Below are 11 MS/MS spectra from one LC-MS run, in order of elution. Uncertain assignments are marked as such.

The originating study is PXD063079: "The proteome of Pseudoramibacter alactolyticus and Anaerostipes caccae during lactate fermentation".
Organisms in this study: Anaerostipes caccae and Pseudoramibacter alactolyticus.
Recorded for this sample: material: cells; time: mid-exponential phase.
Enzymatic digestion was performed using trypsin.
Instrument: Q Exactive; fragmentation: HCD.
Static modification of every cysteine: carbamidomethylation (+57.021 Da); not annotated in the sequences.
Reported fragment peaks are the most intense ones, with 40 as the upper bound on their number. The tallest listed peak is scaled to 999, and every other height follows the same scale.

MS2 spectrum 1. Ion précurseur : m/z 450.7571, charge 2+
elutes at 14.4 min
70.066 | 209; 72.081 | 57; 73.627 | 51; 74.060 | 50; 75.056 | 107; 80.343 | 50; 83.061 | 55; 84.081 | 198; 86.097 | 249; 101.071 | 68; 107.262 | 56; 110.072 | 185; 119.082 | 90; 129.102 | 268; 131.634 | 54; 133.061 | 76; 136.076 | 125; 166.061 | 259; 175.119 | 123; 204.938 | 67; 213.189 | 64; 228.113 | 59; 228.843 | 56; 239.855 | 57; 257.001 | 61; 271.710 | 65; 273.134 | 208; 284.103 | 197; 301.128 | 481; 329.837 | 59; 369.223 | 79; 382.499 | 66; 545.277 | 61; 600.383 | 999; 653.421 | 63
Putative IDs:
1. YHPSLKR, 35%
Peak labels:
70.066 | 209 <imm(P)>; 72.081 | 57 <none>; 73.627 | 51 <none>; 74.060 | 50 <none>; 75.056 | 107 <none>; 80.343 | 50 <none>; 83.061 | 55 <none>; 84.081 | 198 <imm(K-NH3)>; 86.097 | 249 <imm(L/I)>; 101.071 | 68 <none>; 107.262 | 56 <none>; 110.072 | 185 <imm(H)>; 119.082 | 90 <none>; 129.102 | 268 <none>; 131.634 | 54 <none>; 133.061 | 76 <none>; 136.076 | 125 <imm(Y)>; 166.061 | 259 <none>; 175.119 | 123 <y1>; 204.938 | 67 <none>; 213.189 | 64 <none>; 228.113 | 59 <none>; 228.843 | 56 <none>; 239.855 | 57 <none>; 257.001 | 61 <none>; 271.710 | 65 <none>; 273.134 | 208 <a2>; 284.103 | 197 <none>; 301.128 | 481 <b2>; 329.837 | 59 <none>; 369.223 | 79 <y6²⁺>; 382.499 | 66 <none>; 545.277 | 61 <none>; 600.383 | 999 <y5>; 653.421 | 63 <none>

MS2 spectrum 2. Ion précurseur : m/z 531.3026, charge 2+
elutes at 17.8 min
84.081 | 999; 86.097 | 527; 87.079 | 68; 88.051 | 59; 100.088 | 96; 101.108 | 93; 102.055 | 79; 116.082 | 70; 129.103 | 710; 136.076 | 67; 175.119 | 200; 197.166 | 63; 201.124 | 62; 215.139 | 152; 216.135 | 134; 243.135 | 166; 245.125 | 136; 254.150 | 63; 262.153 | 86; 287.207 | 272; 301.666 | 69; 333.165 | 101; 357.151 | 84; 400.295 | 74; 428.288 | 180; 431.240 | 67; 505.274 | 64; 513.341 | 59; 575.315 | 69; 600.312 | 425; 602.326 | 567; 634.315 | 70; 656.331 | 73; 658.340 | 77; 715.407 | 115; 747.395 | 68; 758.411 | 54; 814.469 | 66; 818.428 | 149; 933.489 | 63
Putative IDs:
1. KGDSLVSISR, 70%
Peak labels:
84.081 | 999 <imm(K-NH3)>; 86.097 | 527 <imm(L/I)>; 87.079 | 68 <none>; 88.051 | 59 <none>; 100.088 | 96 <none>; 101.108 | 93 <a1>; 102.055 | 79 <none>; 116.082 | 70 <none>; 129.103 | 710 <none>; 136.076 | 67 <none>; 175.119 | 200 <y1>; 197.166 | 63 <none>; 201.124 | 62 <none>; 215.139 | 152 <none>; 216.135 | 134 <none>; 243.135 | 166 <none>; 245.125 | 136 <y2-NH3>; 254.150 | 63 <none>; 262.153 | 86 <y2>; 287.207 | 272 <none>; 301.666 | 69 <none>; 333.165 | 101 <none>; 357.151 | 84 <none>; 400.295 | 74 <none>; 428.288 | 180 <none>; 431.240 | 67 <none>; 505.274 | 64 <none>; 513.341 | 59 <none>; 575.315 | 69 <none>; 600.312 | 425 <none>; 602.326 | 567 <none>; 634.315 | 70 <none>; 656.331 | 73 <none>; 658.340 | 77 <none>; 715.407 | 115 <none>; 747.395 | 68 <none>; 758.411 | 54 <none>; 814.469 | 66 <none>; 818.428 | 149 <none>; 933.489 | 63 <y9>

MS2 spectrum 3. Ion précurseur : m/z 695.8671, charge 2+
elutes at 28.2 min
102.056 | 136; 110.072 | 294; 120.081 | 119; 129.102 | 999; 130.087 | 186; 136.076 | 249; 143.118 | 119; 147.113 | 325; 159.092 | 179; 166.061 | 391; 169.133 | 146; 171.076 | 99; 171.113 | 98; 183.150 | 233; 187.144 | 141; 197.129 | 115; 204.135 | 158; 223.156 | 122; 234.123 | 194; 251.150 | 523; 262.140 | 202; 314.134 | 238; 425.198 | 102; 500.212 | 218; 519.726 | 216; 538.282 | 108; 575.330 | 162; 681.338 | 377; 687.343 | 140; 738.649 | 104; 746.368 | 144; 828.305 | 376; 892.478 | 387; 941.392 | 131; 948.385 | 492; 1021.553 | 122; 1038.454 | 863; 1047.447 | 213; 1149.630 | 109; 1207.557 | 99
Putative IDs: none found

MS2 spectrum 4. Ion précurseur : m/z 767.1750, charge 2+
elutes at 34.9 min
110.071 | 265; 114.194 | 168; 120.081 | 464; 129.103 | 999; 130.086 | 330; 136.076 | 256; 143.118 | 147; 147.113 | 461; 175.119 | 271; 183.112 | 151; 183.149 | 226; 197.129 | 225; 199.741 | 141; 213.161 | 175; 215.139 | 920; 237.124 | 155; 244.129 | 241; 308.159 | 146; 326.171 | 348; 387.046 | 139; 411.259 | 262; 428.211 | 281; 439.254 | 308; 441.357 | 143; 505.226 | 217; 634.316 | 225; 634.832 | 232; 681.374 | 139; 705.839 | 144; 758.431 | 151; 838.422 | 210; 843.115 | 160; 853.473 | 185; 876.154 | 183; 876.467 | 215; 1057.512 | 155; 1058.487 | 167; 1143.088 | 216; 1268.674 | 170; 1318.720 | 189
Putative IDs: unknown

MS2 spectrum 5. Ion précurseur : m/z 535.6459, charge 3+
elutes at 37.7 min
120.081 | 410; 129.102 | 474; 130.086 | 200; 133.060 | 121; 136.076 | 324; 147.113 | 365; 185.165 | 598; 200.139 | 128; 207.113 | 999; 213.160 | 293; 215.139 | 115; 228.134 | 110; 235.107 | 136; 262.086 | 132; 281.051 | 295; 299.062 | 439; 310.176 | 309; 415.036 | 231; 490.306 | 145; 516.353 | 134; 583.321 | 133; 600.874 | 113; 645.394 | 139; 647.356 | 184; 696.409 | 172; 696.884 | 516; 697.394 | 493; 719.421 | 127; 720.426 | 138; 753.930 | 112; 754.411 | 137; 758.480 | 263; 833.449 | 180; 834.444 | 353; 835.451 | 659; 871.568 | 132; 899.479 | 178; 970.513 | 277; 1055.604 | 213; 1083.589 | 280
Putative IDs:
1. VIVQVRPFGDAIYK, 90%
Elemental formula: C76H121N19O19
Precursor mass error: +4.5 ppm
Peak labels:
120.081 | 410 <imm(F)>; 129.102 | 474 <y1-H2O>; 130.086 | 200 <y1-NH3>; 133.060 | 121 <none>; 136.076 | 324 <imm(Y)>; 147.113 | 365 <y1>; 185.165 | 598 <a2>; 200.139 | 128 <none>; 207.113 | 999 <none>; 213.160 | 293 <b2>; 215.139 | 115 <none>; 228.134 | 110 <none>; 235.107 | 136 <none>; 262.086 | 132 <none>; 281.051 | 295 <none>; 299.062 | 439 <none>; 310.176 | 309 <y2>; 415.036 | 231 <none>; 490.306 | 145 <none>; 516.353 | 134 <none>; 583.321 | 133 <y10²⁺>; 600.874 | 113 <none>; 645.394 | 139 <none>; 647.356 | 184 <y11²⁺>; 696.409 | 172 <none>; 696.884 | 516 <y12²⁺>; 697.394 | 493 <none>; 719.421 | 127 <none>; 720.426 | 138 <none>; 753.930 | 112 <none>; 754.411 | 137 <none>; 758.480 | 263 <none>; 833.449 | 180 <none>; 834.444 | 353 <none>; 835.451 | 659 <none>; 871.568 | 132 <none>; 899.479 | 178 <none>; 970.513 | 277 <none>; 1055.604 | 213 <none>; 1083.589 | 280 <none>

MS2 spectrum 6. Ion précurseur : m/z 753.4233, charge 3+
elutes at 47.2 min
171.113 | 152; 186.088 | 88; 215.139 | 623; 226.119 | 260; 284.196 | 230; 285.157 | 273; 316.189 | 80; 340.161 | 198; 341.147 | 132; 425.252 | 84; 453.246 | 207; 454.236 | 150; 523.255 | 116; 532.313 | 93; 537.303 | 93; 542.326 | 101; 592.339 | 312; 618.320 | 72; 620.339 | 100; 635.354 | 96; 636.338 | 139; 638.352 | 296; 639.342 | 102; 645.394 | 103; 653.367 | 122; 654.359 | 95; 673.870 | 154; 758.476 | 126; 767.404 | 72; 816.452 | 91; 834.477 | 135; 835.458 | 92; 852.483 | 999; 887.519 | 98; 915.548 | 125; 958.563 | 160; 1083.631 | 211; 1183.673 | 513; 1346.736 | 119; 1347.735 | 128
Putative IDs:
1. TAVGKMGGALSTTPAADLGSIVIK, 55%
Peak labels:
171.113 | 152 <none>; 186.088 | 88 <none>; 215.139 | 623 <none>; 226.119 | 260 <none>; 284.196 | 230 <none>; 285.157 | 273 <none>; 316.189 | 80 <none>; 340.161 | 198 <none>; 341.147 | 132 <none>; 425.252 | 84 <none>; 453.246 | 207 <none>; 454.236 | 150 <none>; 523.255 | 116 <none>; 532.313 | 93 <none>; 537.303 | 93 <none>; 542.326 | 101 <y11²⁺>; 592.339 | 312 <none>; 618.320 | 72 <none>; 620.339 | 100 <none>; 635.354 | 96 <none>; 636.338 | 139 <none>; 638.352 | 296 <none>; 639.342 | 102 <none>; 645.394 | 103 <none>; 653.367 | 122 <none>; 654.359 | 95 <none>; 673.870 | 154 <none>; 758.476 | 126 <none>; 767.404 | 72 <none>; 816.452 | 91 <none>; 834.477 | 135 <none>; 835.458 | 92 <none>; 852.483 | 999 <none>; 887.519 | 98 <none>; 915.548 | 125 <y9>; 958.563 | 160 <none>; 1083.631 | 211 <y11>; 1183.673 | 513 <none>; 1346.736 | 119 <none>; 1347.735 | 128 <none>

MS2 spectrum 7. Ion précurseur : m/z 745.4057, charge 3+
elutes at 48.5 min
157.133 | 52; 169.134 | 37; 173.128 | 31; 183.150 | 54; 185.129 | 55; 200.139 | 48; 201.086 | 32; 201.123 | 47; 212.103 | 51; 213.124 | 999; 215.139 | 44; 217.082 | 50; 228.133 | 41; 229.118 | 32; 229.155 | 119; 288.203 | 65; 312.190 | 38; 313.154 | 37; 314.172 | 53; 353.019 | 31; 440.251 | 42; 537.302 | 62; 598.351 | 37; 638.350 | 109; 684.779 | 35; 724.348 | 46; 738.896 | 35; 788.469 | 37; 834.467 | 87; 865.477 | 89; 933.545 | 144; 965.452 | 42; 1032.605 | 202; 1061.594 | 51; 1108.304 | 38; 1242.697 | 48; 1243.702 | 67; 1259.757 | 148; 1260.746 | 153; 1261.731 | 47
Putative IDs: no peptide assigned

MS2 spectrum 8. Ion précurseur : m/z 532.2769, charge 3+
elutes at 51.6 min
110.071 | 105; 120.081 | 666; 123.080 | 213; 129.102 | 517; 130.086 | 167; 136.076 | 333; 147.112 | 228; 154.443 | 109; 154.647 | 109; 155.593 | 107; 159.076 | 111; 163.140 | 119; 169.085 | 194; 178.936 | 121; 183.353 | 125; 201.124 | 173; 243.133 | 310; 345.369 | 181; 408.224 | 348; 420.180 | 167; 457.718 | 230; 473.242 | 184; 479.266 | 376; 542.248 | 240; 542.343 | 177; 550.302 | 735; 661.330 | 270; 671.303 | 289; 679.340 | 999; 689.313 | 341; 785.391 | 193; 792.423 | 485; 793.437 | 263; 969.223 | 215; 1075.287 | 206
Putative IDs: none found

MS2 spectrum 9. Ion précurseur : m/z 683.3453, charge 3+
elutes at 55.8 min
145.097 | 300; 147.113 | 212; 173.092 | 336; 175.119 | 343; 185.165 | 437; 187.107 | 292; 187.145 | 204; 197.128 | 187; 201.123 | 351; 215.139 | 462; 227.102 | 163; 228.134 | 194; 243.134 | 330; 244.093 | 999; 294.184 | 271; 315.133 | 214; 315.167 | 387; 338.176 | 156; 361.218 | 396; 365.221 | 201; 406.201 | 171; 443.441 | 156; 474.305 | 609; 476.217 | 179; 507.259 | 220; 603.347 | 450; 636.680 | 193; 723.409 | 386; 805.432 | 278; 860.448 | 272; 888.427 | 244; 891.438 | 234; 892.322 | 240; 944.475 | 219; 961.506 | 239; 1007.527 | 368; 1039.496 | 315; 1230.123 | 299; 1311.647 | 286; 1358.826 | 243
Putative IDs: unknown

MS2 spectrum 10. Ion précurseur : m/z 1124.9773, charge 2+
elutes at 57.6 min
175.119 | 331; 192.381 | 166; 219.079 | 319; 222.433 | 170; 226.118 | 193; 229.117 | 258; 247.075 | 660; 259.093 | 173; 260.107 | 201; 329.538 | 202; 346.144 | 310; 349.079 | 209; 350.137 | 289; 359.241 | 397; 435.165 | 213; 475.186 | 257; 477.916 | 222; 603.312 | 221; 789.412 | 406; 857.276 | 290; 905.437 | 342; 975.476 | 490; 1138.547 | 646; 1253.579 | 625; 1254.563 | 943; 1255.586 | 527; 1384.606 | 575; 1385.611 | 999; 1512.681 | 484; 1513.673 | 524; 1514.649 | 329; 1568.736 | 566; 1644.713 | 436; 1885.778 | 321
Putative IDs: not identified

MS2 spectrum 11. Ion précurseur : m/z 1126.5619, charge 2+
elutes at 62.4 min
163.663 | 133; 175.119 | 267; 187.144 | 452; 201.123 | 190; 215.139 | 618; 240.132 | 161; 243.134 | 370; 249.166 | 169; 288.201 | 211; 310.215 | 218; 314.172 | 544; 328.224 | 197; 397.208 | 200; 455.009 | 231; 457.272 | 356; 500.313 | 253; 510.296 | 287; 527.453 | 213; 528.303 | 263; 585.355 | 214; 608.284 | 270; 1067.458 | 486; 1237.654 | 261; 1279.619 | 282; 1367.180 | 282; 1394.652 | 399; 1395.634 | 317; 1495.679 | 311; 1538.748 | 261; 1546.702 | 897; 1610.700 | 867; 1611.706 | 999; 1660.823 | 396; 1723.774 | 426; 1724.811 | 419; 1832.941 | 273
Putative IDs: no peptide assigned